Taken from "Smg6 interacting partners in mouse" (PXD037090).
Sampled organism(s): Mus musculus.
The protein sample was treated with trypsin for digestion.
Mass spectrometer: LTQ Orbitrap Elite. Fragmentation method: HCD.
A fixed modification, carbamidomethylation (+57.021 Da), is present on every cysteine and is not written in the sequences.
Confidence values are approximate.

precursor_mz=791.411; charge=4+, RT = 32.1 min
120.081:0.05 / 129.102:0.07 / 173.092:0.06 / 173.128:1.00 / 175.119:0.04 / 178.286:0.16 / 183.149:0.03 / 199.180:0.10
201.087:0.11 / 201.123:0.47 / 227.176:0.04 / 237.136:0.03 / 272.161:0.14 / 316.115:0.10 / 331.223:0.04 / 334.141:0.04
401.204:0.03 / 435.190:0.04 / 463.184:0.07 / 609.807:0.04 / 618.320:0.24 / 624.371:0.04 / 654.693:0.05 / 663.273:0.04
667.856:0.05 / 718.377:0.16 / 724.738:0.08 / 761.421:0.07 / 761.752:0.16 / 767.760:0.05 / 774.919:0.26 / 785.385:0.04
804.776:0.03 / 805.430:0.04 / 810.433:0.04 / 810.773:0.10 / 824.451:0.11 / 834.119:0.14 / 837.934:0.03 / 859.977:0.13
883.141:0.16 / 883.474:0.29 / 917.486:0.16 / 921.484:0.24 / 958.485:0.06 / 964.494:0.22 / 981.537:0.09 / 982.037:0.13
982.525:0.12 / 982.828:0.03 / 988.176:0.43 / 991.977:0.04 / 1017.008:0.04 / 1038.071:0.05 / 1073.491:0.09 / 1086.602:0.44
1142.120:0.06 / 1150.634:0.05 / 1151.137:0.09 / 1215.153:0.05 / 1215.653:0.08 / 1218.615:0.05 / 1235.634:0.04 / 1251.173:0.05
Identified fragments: immonium F at 120.081, internal-AE-CO at 173.092, a2 at 173.128, y1 at 175.119, internal-AE at 201.087, b2 at 201.123, b3 at 272.161, internal-AED at 316.115, y2 at 331.223, internal-DFA at 334.141, b4 at 401.204, internal-AEDF at 463.184, y10-NH3^2 at 609.807, y10^2 at 618.320, internal-PIKDAV at 624.371, y17^3 at 654.693, y11^2 at 667.856, y12^2 at 718.377, y19^3 at 724.738, y13^2 at 774.919, y21^3 at 810.433, y21^3 M+1 at 810.773, y14^2 at 824.451, y22^3 at 834.119, y15^2 at 859.977, y23^3 at 883.141, y23^3 M+1 at 883.474, y16^2 at 917.486, y24^3 at 921.484, y17^2 at 981.537, y17^2 M+1 at 982.037, y26^3 at 988.176, y18^2 at 1038.071, y19^2 at 1086.602, y20-NH3^2 at 1142.120, y20^2 at 1150.634, y20^2 M+1 at 1151.137, y21^2 at 1215.153, y21^2 M+1 at 1215.653, y10-NH3 at 1218.615, y10 at 1235.634
Sequence: SLAEDFAEQPIKDAVITVPAFFNQAERR (prob. 99%)
Bonds covered: 19 of 27
Protein match: Hypoxia up-regulated protein 1 (Hyou1, Q9JKR6)
Protein positions: 159-186
Taxon: Mus musculus
Stretches of unproven order: S1-L2, P19-E26